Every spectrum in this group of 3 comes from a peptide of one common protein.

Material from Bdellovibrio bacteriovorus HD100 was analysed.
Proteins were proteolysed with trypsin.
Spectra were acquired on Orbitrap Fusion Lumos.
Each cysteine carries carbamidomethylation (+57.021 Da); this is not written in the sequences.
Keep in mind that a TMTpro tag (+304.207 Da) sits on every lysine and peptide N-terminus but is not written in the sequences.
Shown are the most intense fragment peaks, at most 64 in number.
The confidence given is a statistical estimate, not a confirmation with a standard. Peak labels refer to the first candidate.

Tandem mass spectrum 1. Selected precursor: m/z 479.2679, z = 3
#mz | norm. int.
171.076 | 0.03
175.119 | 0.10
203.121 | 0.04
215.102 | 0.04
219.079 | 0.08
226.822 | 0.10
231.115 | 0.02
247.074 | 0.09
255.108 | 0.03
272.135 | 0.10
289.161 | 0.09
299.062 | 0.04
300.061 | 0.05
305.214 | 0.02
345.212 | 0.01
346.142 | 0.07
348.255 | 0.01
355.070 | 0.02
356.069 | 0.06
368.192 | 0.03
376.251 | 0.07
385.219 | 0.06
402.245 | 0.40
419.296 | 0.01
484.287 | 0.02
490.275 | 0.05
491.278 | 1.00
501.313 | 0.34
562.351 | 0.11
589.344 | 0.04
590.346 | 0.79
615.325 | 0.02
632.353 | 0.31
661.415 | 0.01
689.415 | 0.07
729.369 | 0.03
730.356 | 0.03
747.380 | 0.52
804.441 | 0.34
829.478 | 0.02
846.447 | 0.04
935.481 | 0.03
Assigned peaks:
175.12: y1 +R
289.16: y2 +N
402.25: y3 +I
501.31: y4 +V
632.35: y5 +M
747.38: y6 +D
846.45: y7 +V
376.25: b1 +A
491.28: b2 +D
590.35: b3 +V
689.42: b4 +V
804.44: b5 +D
935.48: b6 +M
272.14: y2-NH3
385.22: y3-NH3
484.29: y4-NH3
615.33: y5-NH3
729.37: y6-H2O
730.36: y6-NH3
348.26: a1
562.35: a3
661.42: a4
203.12: int(MV-CO)
215.10: int(DV)
219.08: int(DM-CO)
231.12: int(MV)
247.07: int(DM)
346.14: int(VDM)
305.21: cleaved tag
Interpretation: ADVVDMVINR - secure, 99%

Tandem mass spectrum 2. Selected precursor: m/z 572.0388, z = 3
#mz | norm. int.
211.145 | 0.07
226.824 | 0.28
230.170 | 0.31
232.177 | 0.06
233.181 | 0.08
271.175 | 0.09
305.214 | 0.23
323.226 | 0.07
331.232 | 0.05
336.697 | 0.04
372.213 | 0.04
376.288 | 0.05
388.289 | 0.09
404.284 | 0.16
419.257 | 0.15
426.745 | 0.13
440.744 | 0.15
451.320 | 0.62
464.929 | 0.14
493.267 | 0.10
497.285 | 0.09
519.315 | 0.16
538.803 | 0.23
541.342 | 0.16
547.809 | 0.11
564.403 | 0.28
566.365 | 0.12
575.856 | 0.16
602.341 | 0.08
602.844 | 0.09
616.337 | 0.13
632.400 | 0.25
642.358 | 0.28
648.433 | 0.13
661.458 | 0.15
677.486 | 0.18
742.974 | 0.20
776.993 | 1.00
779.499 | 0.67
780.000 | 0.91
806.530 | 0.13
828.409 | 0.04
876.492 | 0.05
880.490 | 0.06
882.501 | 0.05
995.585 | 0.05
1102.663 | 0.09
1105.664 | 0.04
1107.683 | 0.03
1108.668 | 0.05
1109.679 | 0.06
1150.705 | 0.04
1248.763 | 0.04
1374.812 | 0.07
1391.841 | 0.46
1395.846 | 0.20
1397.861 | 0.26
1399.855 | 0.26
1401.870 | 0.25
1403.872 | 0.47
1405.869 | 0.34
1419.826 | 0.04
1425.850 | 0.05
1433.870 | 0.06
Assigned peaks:
451.32: y1 +K
564.40: y2 +L
677.49: y3 +L
806.53: y4 +E
648.43: y6++ +GK
419.26: b1 +N
519.32: b4++ +GKE
1150.71: b5 +L
575.86: b5++
632.40: b6++ +L
566.37: p-NH3+++
305.21: cleaved tag
Interpretation: NGKELLK - secure, 98%

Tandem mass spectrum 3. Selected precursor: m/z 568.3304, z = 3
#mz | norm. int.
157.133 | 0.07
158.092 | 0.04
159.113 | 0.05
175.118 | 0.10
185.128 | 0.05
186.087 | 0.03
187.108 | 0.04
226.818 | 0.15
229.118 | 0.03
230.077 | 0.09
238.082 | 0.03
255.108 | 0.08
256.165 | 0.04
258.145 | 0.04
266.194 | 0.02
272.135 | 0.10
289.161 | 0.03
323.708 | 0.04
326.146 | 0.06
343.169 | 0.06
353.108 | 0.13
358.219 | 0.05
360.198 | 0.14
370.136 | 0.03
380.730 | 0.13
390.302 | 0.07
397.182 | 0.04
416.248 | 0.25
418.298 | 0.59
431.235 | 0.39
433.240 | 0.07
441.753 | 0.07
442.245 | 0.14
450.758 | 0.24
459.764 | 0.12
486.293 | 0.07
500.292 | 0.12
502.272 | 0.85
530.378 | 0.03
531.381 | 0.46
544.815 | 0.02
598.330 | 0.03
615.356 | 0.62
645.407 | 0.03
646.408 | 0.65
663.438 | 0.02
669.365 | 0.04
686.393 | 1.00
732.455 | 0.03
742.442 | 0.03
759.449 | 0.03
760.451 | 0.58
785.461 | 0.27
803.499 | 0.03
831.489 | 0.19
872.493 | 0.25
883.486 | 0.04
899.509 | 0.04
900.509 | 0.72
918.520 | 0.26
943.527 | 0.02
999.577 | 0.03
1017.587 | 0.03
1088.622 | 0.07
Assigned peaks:
175.12: y1 +R
289.16: y2 +N
360.20: y3 +A
431.24: y4 +A
502.27: y5 +A
615.36: y6 +I
686.39: y7 +A
785.46: y8 +V
872.49: y9 +S
943.53: y10 +A
418.30: b1 +I
531.38: b2 +I
646.41: b3 +D
760.45: b4 +N
831.49: b5 +A
918.52: b6 +S
1017.59: b7 +V
1088.62: b8 +A
158.09: y1-NH3
272.14: y2-NH3
343.17: y3-NH3
598.33: y6-NH3
669.37: y7-NH3
742.44: b4-H2O
900.51: b6-H2O
999.58: b7-H2O
390.30: a1
732.46: a4
803.50: a5
157.13: int(AI-CO)
159.11: int(SV-CO)
185.13: int(AI)
186.09: int(NA)
187.11: int(SV)
229.12: int(ID)
230.08: int(DN)
256.17: int(AIA)
258.15: int(ASV)
Interpretation: IIDNASVAIAAANR - secure, 99%

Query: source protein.
2-methylcitrate dehydratase (Bd2500, Q6MKA6).

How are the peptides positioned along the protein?
ADVVDMVINR (37-46), IIDNASVAIAAANR (47-60), NGKELLK (137-143).

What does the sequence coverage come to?
Residue count: 31 covered of 502 total (6%).